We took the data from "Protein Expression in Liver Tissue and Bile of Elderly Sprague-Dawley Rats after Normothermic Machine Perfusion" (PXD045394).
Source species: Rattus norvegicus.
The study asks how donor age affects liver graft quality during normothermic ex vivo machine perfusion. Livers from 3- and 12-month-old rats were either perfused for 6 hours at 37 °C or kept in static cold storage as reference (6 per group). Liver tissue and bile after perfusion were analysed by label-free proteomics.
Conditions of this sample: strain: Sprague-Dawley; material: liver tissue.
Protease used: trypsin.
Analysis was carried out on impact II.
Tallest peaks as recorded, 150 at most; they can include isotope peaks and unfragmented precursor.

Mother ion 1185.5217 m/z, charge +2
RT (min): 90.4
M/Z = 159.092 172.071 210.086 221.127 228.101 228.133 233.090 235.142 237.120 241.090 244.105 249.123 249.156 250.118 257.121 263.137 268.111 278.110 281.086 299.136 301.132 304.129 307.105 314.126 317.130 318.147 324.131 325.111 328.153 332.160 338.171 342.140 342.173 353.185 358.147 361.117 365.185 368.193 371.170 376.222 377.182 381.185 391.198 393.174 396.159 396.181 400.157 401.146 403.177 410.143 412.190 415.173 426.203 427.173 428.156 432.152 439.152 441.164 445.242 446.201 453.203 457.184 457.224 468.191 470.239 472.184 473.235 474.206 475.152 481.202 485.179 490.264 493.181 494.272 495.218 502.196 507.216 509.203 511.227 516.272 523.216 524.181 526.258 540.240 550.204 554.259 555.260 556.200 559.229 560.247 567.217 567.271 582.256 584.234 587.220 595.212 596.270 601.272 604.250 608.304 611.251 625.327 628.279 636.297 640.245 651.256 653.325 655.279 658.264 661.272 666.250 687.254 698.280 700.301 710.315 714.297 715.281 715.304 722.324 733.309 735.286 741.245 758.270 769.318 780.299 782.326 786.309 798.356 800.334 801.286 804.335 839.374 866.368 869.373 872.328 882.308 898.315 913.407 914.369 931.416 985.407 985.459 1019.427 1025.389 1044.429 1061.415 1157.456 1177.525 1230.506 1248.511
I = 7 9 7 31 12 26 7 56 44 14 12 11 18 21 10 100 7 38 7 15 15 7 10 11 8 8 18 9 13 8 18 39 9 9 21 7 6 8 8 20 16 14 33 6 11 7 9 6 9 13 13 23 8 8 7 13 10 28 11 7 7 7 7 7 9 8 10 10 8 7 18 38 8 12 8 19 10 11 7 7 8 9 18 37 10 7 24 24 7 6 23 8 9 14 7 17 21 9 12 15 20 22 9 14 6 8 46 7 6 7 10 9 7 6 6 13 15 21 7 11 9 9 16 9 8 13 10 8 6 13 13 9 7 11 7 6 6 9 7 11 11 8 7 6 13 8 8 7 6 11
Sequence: VYINYYDMNAANVGWNGSTFA
Posterior probability: 0.90
Chemical formula: C108H148N26O33S
Theoretical neutral mass: 2369.0423 Da
Share of listed intensity explained: 31%
Fragment assignments: 263.137 b2, 235.142 a2, 653.325 b5, 237.120 y2, 490.264 b4, 391.198 int. YIN, 556.200 int. NYYD, 415.173 int. GWNG, 625.327 a5, 596.270 y6, 358.147 int. GWN, 376.222 b3, 338.171 y3, 636.297 b5-NH3, 432.152 int. DMNA, 1044.429 b8-H2O, 931.416 b7, 473.235 b4-NH3, 257.121 int. NAA, 342.173 int. ANVG, 913.407 b7-H2O, 839.374 y8, 524.181 int. YDMN, 1177.525 y12-NH3, 554.259 int. YINY, 361.117 int. DMN, 159.092 imm. W, 1230.506 b10-NH3, 393.174 int. GSTF